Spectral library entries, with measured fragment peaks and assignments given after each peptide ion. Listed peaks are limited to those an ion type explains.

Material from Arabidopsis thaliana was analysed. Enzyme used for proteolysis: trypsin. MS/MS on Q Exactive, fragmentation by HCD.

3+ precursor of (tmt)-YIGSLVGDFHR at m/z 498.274
110.071 [60] <imm. H>
120.080 [78] <imm. F>
136.075 [60] <imm. Y>
175.117 [45] <y1>
230.169 [100] <intact tag>
316.146 [10] <y5^2+>
365.239 [19] <a1>
393.234 [23] <b1>
459.245 [27] <y3>
563.340 [17] <b3>
622.369 [13] <a4>
631.294 [33] <y5>
650.373 [55] <b4>
730.356 [19] <y6>
763.450 [12] <b5>
Match confidence: 0.99

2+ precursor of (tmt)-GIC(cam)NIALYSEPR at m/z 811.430
133.043 [7] <imm. C(cam)>
136.075 [21] <imm. Y>
158.092 [11] <y1-17>
175.118 [42] <y1>
230.169 [80] <intact tag>
255.144 [35] <y2-17>
272.170 [100] <y2>
287.191 [21] <b1>
372.279 [14] <a2>
400.276 [10] <b2>
488.244 [6] <y4>
646.342 [5] <a4>
674.348 [22] <b4>
787.424 [14] <b5>
858.466 [18] <b6>
Match confidence: 0.99

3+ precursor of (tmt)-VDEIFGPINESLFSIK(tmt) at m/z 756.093
120.080 [39] <imm. F>
155.081 [9] <int(GP)>
173.128 [5] <int(SL-28)>
183.148 [26] <int(PI-28)>
201.122 [3] <int(SL)>
205.096 [1] <int(FG)>
207.112 [2] <int(FS-28)>
211.143 [4] <int(PI)>
216.097 [3] <int(NE-28)>
226.081 [9] <int(NE-18)>
230.169 [20] <intact tag>
235.106 [2] <int(FS)>
244.091 [14] <int(NE)>
245.098 [1] <int(NE) isotope>
268.164 [3] <int(GPI)>
301.242 [2] <a1>
313.112 [16] <int(NES-18)>
325.185 [10] <int(PIN)>
329.236 [5] <b1>
331.123 [4] <int(NES)>
359.247 [1] <y1-17>
376.273 [62] <y1>
382.207 [5] <int(GPIN)>
444.263 [15] <b2>
454.228 [4] <int(PINE)>
489.357 [31] <y2>
545.311 [6] <a3>
558.379 [2] <y3-18>
573.305 [40] <b3>
576.389 [61] <y3>
658.399 [11] <a4>
668.378 [6] <b4-18>
686.388 [60] <b4>
705.445 [4] <y4-18>
723.456 [64] <y4>
805.460 [9] <a5>
815.446 [3] <b5-18>
833.456 [54] <b5>
836.541 [12] <y5>
862.478 [1] <a6>
872.466 [3] <b6-18>
890.477 [100] <b6>
905.565 [1] <y6-18>
923.570 [14] <y6>
987.530 [6] <b7>
1034.607 [1] <y7-18>
1052.615 [4] <y7>
1072.618 [12] <a8>
1100.613 [23] <b8>
1166.653 [4] <y8>
1214.659 [4] <b9>
1343.703 [1] <b10>
1412.725 [5] <b11-18>
1430.728 [1] <b11>
1431.749 [1] <b11 isotope>
Match confidence: 0.99